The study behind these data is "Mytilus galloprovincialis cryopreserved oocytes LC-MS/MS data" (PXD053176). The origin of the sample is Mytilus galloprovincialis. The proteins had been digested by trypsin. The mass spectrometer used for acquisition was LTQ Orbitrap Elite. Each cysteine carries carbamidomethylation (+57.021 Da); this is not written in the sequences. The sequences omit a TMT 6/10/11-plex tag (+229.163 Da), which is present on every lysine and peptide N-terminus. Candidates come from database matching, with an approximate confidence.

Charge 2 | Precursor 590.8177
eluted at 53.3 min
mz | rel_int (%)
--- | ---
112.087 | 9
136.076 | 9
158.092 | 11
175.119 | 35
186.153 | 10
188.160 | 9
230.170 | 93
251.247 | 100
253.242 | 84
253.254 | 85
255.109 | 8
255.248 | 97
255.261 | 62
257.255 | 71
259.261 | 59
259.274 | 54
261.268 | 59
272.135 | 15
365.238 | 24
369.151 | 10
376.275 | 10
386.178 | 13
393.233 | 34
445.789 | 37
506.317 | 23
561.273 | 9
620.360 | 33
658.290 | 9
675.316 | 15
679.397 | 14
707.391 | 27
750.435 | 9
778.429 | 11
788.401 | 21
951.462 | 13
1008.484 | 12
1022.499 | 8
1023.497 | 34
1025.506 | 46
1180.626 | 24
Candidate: YLNSANNR
Estimated confidence: confident, 99%
Other possibilities: -
PTMs: only the fixed ones | Molecular formula: C47[13C]4H82N15[15N]O16 | Monoisotopic mass: 1179.6199 Da | Mass error: +0.8 ppm | Source protein: Uncharacterized protein (MGAL_10B021717, A0A8B6FP69) | Species: Mytilus galloprovincialis
Marked peaks: 112.087 immonium R-NH3 | 136.076 immonium Y | 158.092 y1-NH3 | 175.119 y1 | 230.170 cleaved tag | 272.135 y2-NH3 | 365.238 a1 | 386.178 y3-NH3 | 393.233 b1 | 506.317 b2 | 561.273 y5 | 620.360 b3 | 658.290 y6-NH3 | 675.316 y6 | 679.397 a4 | 707.391 b4 | 750.435 a5 | 778.429 b5 | 788.401 y7 | 1180.626 precursor